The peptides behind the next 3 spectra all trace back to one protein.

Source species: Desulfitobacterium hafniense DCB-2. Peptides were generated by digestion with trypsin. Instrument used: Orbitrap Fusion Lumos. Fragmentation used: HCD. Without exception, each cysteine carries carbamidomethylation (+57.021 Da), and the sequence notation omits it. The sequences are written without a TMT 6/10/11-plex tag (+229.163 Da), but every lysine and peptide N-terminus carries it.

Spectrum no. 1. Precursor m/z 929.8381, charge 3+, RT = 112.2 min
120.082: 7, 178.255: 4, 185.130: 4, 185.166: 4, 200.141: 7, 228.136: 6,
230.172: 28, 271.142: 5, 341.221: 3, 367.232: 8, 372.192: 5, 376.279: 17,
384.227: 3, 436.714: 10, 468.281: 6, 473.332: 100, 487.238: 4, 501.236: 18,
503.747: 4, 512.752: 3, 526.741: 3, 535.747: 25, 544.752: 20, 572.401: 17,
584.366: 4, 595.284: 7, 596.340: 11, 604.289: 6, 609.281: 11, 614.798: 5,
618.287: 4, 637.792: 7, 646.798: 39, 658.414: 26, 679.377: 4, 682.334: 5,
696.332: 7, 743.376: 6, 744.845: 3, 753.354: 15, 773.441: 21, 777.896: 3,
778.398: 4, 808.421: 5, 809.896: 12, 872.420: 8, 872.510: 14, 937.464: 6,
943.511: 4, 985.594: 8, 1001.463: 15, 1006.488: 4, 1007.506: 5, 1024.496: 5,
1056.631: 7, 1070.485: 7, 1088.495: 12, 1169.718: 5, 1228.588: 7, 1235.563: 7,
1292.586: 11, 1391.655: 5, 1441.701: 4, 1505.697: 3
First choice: HTQM(+15.99)EESFGVNILALVDGQPK (very strong)
Explained peaks:
  376.279 y1
  473.332 y2
  658.414 y4
  773.441 y5
  872.510 y6
  985.594 y7
  1056.631 y8
  1169.718 y9
  367.232 b1
  468.281 b2
  596.340 b3
  743.376 b4
  372.192 b4^2
  872.420 b5
  436.714 b5^2
  1001.463 b6
  501.236 b6^2
  1088.495 b7
  544.752 b7^2
  1235.563 b8
  618.287 b8^2
  1292.586 b9
  646.798 b9^2
  1391.655 b10
  696.332 b10^2
  1505.697 b11
  753.354 b11^2
  809.896 b12^2
  584.366 y3-NH3
  679.377 b4-CH4SO
  808.421 b5-CH4SO
  937.464 b6-CH4SO
  1024.496 b7-CH4SO
  1070.485 b7-H2O
  535.747 b7-H2O^2
  609.281 b8-H2O^2
  1228.588 b9-CH4SO
  637.792 b9-H2O^2
  1441.701 b11-CH4SO
  744.845 b11-NH3^2
  185.130 int LA
  200.141 int NI-CO
  228.136 int NI
  271.142 int GVN
  341.221 int NIL
  384.227 int GVNI
  120.082 immonium F
  230.172 tag ion

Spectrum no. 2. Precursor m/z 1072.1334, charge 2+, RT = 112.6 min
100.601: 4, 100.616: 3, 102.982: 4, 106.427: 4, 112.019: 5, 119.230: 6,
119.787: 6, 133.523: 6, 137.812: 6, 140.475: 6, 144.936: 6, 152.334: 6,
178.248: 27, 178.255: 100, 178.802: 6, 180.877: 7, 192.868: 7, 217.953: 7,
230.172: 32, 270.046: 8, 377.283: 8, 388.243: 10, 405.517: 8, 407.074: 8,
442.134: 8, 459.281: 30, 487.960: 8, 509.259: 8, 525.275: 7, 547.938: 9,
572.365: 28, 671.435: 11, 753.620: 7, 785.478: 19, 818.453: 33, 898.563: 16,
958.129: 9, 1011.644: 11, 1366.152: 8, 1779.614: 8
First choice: GTALVNLLSINPSEEK (very strong)
Explained peaks:
  818.453 y5
  388.243 b2
  459.281 b3
  572.365 b4
  671.435 b5
  785.478 b6
  898.563 b7
  1011.644 b8
  230.172 tag ion

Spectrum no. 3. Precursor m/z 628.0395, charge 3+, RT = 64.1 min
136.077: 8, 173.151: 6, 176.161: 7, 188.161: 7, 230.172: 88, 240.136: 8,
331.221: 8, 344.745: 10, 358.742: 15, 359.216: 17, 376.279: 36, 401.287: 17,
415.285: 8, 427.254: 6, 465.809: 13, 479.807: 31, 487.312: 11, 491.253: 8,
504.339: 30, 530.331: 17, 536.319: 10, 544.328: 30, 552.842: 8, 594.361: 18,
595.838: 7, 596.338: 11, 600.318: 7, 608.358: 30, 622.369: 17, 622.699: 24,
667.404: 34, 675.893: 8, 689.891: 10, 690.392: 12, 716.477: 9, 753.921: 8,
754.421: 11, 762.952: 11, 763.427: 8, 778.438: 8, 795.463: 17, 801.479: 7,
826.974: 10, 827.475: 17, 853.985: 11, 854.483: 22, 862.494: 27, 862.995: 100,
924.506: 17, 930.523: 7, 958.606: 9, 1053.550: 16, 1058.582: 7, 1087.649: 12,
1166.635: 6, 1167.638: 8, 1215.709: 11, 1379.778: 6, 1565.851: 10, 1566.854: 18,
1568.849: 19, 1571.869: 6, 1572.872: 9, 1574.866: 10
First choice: EKIEEQYQK (very strong)
Explained peaks:
  376.279 y1
  504.339 y2
  667.404 y3
  795.463 y4
  924.506 y5
  1053.550 y6
  1166.635 y7
  359.216 b1
  716.477 b2
  358.742 b2^2
  415.285 b3^2
  958.606 b4
  479.807 b4^2
  1087.649 b5
  544.328 b5^2
  1215.709 b6
  608.358 b6^2
  689.891 b7^2
  753.921 b8^2
  487.312 y2-NH3
  778.438 y4-NH3
  331.221 a1
  622.369 precursor-NH3^3
  136.077 immonium Y
  230.172 tag ion
  622.699 precursor-NH3^3 13C
  690.392 b7^2 13C
  754.421 b8^2 13C
  1167.638 y7 13C

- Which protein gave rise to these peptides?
  DNA gyrase subunit A (gyrA, B8FXX1).

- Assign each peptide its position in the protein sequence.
  HTQMEESFGVNILALVDGQPK (325-345), EKIEEQYQK (440-448), GTALVNLLSINPSEEK (584-599).

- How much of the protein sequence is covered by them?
  6% of the protein: 46 of 828 residues.